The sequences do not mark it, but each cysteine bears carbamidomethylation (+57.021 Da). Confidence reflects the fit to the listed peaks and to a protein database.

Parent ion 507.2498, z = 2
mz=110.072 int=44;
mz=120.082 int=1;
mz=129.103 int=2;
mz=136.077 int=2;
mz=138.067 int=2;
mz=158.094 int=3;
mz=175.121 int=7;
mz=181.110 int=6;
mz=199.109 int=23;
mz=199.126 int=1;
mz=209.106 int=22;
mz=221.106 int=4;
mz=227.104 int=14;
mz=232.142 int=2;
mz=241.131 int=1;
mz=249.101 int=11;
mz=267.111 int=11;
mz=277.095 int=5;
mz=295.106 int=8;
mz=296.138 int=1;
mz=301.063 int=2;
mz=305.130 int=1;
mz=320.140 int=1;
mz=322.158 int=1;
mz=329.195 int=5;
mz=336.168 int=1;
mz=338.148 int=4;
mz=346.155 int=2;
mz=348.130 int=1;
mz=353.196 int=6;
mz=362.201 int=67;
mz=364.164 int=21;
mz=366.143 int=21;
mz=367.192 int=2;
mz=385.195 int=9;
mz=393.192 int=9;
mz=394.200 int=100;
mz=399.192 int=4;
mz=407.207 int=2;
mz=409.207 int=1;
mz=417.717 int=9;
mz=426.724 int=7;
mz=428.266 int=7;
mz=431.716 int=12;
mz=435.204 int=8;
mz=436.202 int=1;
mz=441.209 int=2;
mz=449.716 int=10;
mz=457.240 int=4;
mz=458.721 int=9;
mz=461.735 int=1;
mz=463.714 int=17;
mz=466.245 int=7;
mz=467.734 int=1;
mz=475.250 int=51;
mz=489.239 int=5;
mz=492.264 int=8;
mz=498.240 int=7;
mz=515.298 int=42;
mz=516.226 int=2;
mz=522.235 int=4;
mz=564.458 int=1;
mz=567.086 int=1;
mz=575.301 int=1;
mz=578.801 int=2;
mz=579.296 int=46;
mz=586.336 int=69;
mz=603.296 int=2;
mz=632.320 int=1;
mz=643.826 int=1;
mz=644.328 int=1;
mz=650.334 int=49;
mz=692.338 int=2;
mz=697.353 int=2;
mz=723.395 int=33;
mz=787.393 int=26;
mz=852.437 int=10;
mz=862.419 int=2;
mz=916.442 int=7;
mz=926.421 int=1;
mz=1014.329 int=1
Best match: PEHASVAM(ox)R
Posterior probability: 0.99
Modified residues: oxidation on M8 | Elemental formula: C41H68N14O14S | Mass error: +8.9 ppm | Share of listed intensity explained: 85% | Bond coverage: 8 of 8 | Source protein: RNA-binding protein 3 (RBM3, P98179) | Location: 57-65 | Species: Homo sapiens | Neutral mass: 1012.485 Da
Matched peaks: 175.121: y1 | 322.158: y2 | 393.192: y3 | 492.264: y4 | 579.296: y5 | 650.334: y6 | 787.393: y7 | 394.200: y7^2 | 916.442: y8 | 458.721: y8^2 | 227.104: b2 | 364.164: b3 | 435.204: b4 | 522.235: b5 | 692.338: b7 | 158.094: y1-NH3 | 305.130: y2-NH3 | 329.195: y3-CH4SO | 428.266: y4-CH4SO | 515.298: y5-CH4SO | 586.336: y6-CH4SO | 632.320: y6-H2O | 723.395: y7-CH4SO | 362.201: y7-CH4SO^2 | 385.195: y7-H2O^2 | 852.437: y8-CH4SO | 426.724: y8-CH4SO^2 | 449.716: y8-H2O^2 | 346.155: b3-H2O | 603.296: b6-H2O | 199.109: a2 | 336.168: a3 | 407.207: a4 | 475.250: parent-CH4SO^2 | 498.240: parent-H2O^2 | 181.110: int. HA-CO | 209.106: int. HA | 249.101: int. EH-H2O | 267.111: int. EH | 296.138: int. HAS | 320.140: int. EHA-H2O | 338.148: int. EHA | 110.072: immonium H

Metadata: Sample from Homo sapiens. The fragmentation method was HCD.